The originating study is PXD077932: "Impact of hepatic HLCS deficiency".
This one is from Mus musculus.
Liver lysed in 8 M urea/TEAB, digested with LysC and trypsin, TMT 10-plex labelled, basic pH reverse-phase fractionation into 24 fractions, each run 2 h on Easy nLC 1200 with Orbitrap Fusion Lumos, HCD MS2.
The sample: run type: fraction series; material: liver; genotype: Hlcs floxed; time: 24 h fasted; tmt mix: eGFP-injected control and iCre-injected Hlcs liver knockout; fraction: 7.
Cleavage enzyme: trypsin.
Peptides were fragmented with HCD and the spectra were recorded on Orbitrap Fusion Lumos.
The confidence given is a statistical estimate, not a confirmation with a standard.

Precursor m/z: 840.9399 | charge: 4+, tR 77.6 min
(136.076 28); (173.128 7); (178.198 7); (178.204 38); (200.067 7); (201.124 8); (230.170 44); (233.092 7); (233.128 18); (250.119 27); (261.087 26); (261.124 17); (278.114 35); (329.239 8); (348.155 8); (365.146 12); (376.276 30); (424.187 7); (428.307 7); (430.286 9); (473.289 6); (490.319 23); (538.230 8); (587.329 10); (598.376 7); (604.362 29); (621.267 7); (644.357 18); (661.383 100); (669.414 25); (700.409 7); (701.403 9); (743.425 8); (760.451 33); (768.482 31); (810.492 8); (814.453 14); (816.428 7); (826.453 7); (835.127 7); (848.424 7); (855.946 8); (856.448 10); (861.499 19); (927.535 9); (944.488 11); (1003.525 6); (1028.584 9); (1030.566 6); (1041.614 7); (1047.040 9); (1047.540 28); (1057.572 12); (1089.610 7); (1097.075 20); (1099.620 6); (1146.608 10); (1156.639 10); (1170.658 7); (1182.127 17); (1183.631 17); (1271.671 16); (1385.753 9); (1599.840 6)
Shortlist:
#1 NYSPYYNTIDDLK(tmt)DQIVDLTVGNNK(tmt), probability 90%
Chemical formula: C144[13C]8H236N34[15N]2O49 | Calculated monoisotopic mass: 3359.7291 Da | Error: +0.4 ppm | Backbone bonds with an ion: 9 of 24 | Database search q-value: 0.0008 | Protein match: Keratin, type I cytoskeletal 9 (KRT9, P35527) | Residues the ladder does not order: N1-Y2, P4-V17, D18-L19
Matched peaks:
| m/z | ion |
|---|---|
| 376.276 | y1 |
| 490.319 | y2 |
| 604.362 | y3 |
| 661.383 | y4 |
| 760.451 | y5 |
| 861.499 | y6 |
| 1089.610 | y8 |
| 278.114 | b2 |
| 365.146 | b3 |
| 473.289 | y2-NH3 |
| 587.329 | y3-NH3 |
| 644.357 | y4-NH3 |
| 743.425 | y5-NH3 |
| 1170.658 | y9-H2O |
| 261.087 | b2-NH3 |
| 250.119 | a2 |
| 173.128 | internal TV-CO |
| 201.124 | internal TV |
| 233.128 | internal PY-CO |
| 261.124 | internal PY |
| 348.155 | internal YSP |
| 424.187 | internal PYY |
| 538.230 | internal PYYN |
| 701.403 | internal DDLK(tmt) |
| 136.076 | Imm-Y |
| 230.170 | whole tag |